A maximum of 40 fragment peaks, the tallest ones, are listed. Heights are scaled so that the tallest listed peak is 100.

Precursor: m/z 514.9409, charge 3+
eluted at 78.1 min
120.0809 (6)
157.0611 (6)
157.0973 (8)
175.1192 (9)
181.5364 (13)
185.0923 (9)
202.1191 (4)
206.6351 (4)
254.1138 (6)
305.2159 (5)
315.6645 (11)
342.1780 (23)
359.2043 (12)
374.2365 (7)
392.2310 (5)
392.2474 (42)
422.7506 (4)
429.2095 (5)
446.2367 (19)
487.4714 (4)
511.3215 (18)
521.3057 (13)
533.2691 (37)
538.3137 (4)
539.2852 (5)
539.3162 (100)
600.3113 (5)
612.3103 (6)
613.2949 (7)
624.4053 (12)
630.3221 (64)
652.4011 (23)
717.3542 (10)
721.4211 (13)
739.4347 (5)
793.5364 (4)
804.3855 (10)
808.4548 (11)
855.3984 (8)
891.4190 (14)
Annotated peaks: 175.12 is y1 | 359.20 is y3 | 446.24 is y4 | 533.27 is y5 | 630.32 is y6 | 315.66 is y6^2+ | 717.35 is y7 | 804.39 is y8 | 891.42 is y9 | 392.25 is b1 | 539.32 is b2 | 652.40 is b3 | 739.43 is b4 | 342.18 is y3-NH3 | 429.21 is y4-NH3 | 612.31 is y6-H2O | 613.29 is y6-NH3 | 521.31 is b2-H2O | 721.42 is b4-H2O | 808.45 is b5-H2O | 511.32 is a2 | 624.41 is a3 | 157.10 is int(SP-CO) | 185.09 is int(SP) | 120.08 is Imm-F | 305.22 is cleaved tag
Possible identities:
#1 (+304.21)-SFISSSPSSPSR (near certain)
Modifications: a TMTpro tag on the N-terminus
Molecular formula: C60[13C]7H108N16[15N]2O23
Precursor error: -0.1 ppm
Explained intensity: 86%
Backbone bonds with an ion: 10 of 11
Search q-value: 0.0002
Protein match: Sorbin and SH3 domain-containing protein 2 (Sorbs2, Q3UTJ2)
Location: 374-385
Observed mass: 1541.801 Da
Order not shown by the fragments: P10-S11

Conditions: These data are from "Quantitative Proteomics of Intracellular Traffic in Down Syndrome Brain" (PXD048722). Sample species: Mus musculus. Recorded for this sample: strain: Ts65Dn x B6C3F1 offspring; material: cerebral cortex synaptic fraction; extract: Triton-insoluble synaptic fraction. Enzyme: trypsin. The measurements were made on Orbitrap Fusion.